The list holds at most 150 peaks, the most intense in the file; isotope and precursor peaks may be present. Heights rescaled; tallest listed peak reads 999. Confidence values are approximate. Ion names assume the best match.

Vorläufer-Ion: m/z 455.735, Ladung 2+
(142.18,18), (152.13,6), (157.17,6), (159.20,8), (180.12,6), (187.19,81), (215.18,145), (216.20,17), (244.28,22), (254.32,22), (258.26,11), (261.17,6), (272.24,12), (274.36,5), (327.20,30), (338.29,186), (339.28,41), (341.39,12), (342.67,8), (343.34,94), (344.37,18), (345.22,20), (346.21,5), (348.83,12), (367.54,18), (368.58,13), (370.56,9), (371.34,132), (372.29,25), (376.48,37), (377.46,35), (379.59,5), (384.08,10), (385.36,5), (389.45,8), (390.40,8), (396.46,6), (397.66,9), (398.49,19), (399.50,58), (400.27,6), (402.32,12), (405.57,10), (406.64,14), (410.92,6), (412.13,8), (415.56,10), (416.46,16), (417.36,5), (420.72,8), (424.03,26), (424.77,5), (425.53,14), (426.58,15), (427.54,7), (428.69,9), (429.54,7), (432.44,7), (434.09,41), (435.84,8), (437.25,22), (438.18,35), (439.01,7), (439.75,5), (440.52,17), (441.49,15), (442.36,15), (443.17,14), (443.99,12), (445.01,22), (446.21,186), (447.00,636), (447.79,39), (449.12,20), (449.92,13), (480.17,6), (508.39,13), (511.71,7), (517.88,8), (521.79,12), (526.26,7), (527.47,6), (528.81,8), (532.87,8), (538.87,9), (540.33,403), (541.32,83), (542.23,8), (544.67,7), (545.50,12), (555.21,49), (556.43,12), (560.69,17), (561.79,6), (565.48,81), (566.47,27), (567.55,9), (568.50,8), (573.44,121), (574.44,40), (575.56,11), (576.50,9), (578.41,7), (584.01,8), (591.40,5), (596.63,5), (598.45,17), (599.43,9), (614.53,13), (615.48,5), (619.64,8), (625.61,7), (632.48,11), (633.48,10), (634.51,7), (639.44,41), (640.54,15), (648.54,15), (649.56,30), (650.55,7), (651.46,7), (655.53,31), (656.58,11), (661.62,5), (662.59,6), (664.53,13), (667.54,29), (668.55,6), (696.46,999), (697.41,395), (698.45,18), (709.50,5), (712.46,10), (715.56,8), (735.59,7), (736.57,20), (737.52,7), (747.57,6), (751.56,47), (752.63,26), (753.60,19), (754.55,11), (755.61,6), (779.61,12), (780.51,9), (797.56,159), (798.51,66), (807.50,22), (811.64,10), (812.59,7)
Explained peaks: y2 338.29, y4 540.33, y5 639.44, y6 696.46, y7 797.56, b2 215.18, b4 371.34, b6 573.44, b7 736.57, b3-H2O 254.32, a2 187.19, a3 244.28, a4 343.34, precursor-H2O++ 447.00, b4 isotope 372.29, y4 isotope 541.32, b6 isotope 574.44, y5 isotope 640.54, y6 isotope 697.41, b7 isotope 737.52, y7 isotope 798.51
Top hit: ITGVSDYR
How sure: 0.99
Modified residues: none; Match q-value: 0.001; Stretches of unproven order: S5-D6

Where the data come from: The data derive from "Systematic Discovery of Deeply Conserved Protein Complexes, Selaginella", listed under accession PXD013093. Sample organism: Selaginella moellendorffii. The sample: run type: fraction series; material: green tissue; extract: native protein extract, size exclusion chromatography; fraction: SEC fraction 26. The digesting enzyme was trypsin. Instrument of acquisition: Orbitrap Fusion Lumos. The fragment scans are low resolution (about ±0.5 m/z).